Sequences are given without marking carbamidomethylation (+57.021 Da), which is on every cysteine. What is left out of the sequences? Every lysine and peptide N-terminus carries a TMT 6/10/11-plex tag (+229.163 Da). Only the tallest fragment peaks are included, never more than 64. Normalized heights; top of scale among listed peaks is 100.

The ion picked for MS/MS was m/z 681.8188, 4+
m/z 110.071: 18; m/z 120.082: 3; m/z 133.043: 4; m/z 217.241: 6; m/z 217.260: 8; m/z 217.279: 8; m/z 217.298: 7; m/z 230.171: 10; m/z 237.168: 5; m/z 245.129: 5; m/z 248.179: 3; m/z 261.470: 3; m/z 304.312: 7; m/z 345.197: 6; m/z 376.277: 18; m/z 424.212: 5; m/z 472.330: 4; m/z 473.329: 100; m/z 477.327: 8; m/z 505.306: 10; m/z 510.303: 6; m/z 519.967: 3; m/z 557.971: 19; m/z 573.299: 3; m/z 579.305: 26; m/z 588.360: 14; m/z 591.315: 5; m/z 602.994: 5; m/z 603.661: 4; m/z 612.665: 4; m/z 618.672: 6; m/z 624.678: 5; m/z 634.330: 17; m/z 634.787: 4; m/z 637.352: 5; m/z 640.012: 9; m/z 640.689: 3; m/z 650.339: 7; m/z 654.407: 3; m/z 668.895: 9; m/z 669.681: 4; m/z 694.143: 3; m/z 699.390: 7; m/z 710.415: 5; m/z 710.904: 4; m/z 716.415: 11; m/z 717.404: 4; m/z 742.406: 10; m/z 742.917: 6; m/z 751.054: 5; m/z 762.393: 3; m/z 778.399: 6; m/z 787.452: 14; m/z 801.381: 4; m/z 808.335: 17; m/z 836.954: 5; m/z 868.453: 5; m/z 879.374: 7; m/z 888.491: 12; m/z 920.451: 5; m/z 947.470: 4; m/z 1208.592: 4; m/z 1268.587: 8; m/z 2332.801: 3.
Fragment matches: 376.277 [y1], 477.327 [y2], 637.352 [y3], 1268.587 [y9], 634.787 [y9++], 801.381 [y12++], 808.335 [b5], 879.374 [b6], 110.071 [immonium H], 120.082 [immonium F], 133.043 [immonium C(cam)], 230.171 [whole tag]
Leading candidate: SCESDAPFPVHPGTSECCTK (90%)
Mods: only the fixed ones | Theoretical neutral mass: 2723.2395 Da | Precursor mass error: +2.4 ppm | Share of listed intensity explained: 19% | Protein's organism: Rattus norvegicus | Residues whose order the peaks leave open: S1-D5, P7-F8, P9-H11, P12-C17

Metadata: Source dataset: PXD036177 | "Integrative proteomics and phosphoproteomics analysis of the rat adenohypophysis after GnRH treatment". Source species: Rattus norvegicus. Experimental condition: material: adenohypophysis; multiplexed conditions: negative control and GnRH (gonadorelin) treated. The protein sample was treated with trypsin for digestion. Measured on Q Exactive HF (HCD).